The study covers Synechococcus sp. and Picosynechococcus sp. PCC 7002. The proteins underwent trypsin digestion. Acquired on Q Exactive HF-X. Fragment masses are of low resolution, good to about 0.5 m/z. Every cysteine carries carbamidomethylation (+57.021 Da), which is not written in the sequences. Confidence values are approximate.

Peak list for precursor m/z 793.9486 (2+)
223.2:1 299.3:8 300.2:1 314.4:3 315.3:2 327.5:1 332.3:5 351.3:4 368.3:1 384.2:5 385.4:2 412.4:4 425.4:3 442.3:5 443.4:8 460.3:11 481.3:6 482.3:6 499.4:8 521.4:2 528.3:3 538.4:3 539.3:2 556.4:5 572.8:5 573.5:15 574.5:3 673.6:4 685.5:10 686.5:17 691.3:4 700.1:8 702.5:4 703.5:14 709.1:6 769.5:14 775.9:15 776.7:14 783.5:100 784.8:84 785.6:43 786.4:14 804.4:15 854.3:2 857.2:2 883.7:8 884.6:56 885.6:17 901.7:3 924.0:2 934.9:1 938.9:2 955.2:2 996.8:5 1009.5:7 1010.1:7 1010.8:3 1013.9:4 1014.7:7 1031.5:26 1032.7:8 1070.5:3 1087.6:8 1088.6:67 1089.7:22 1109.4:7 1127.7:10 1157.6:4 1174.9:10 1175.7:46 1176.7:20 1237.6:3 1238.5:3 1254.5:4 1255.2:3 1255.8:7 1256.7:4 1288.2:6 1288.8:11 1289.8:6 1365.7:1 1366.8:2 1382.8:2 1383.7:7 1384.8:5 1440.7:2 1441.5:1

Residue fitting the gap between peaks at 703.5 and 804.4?
Subtraction gives 100.9, which matches the residue mass of threonine (T) (101.0).

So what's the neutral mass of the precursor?
Subtract 1.00728 from the m/z and multiply the result by 2: 1585.883 Da.

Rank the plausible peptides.
LGQLSGFTPLLQQGK
Match probability: 99%

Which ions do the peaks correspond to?
- b3, 299.3
- y3, 332.3
- a4, 384.2
- b4, 412.4
- y4-H2O, 442.3
- y4, 460.3
- b5-H2O, 481.3
- b5-NH3, 482.3
- b5, 499.4
- a6, 528.3
- b6-H2O, 538.4
- y5, 573.5
- y5 M+1, 574.5
- b7-H2O, 685.5
- y6, 686.5
- b7, 703.5
- y13^2+, 709.1
- y7, 783.5
- prec-H2O^2+, 784.8
- b8, 804.4
- b9-H2O, 883.7
- y8, 884.6
- y8 M+1, 885.6
- b9, 901.7
- b10-H2O, 996.8
- y9, 1031.5
- y9 M+1, 1032.7
- y10, 1088.6
- y10 M+1, 1089.7
- b11, 1127.7
- y11, 1175.7
- y11 M+1, 1176.7
- b12, 1255.8
- b12 M+1, 1256.7
- y12, 1288.8
- y12 M+1, 1289.8
- b13-NH3, 1366.8

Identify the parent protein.
33 kDa chaperonin (hslO, B1XJZ5, Picosynechococcus sp.), residues 197 to 211.

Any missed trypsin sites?
No.